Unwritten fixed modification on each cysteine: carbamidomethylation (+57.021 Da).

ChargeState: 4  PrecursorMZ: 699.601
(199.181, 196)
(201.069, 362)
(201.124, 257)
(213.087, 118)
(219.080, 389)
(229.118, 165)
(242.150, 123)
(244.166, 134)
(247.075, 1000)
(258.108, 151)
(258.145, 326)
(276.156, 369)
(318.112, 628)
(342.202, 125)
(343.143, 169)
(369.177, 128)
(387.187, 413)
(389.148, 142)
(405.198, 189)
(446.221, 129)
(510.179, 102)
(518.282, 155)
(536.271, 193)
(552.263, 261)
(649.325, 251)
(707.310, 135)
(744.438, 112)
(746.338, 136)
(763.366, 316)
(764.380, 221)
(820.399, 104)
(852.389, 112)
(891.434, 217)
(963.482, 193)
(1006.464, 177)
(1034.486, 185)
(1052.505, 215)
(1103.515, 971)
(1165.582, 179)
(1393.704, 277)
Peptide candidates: {"SVSVDLNHDASLLIDIPDALCERDK": "60%"}
Peaks accounted for:
(199.181, 196) "?"
(201.069, 362) "?"
(201.124, 257) "?"
(213.087, 118) "?"
(219.080, 389) "?"
(229.118, 165) "?"
(242.150, 123) "?"
(244.166, 134) "?"
(247.075, 1000) "?"
(258.108, 151) "?"
(258.145, 326) "?"
(276.156, 369) "?"
(318.112, 628) "?"
(342.202, 125) "internal LID"
(343.143, 169) "?"
(369.177, 128) "?"
(387.187, 413) "internal DASL"
(389.148, 142) "?"
(405.198, 189) "?"
(446.221, 129) "y7(2+)"
(510.179, 102) "?"
(518.282, 155) "?"
(536.271, 193) "?"
(552.263, 261) "y9(2+)"
(649.325, 251) "?"
(707.310, 135) "y5"
(744.438, 112) "?"
(746.338, 136) "?"
(763.366, 316) "?"
(764.380, 221) "?"
(820.399, 104) "y6"
(852.389, 112) "?"
(891.434, 217) "y7"
(963.482, 193) "y17-H2O(2+)"
(1006.464, 177) "y8"
(1034.486, 185) "?"
(1052.505, 215) "?"
(1103.515, 971) "y9"
(1165.582, 179) "?"
(1393.704, 277) "?"

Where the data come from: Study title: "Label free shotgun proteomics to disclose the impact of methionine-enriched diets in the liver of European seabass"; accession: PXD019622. Biological source: Dicentrarchus labrax. Recorded for this sample: material: liver; time: 85 days of feeding. The digestion used trypsin. Instrument used: Q Exactive.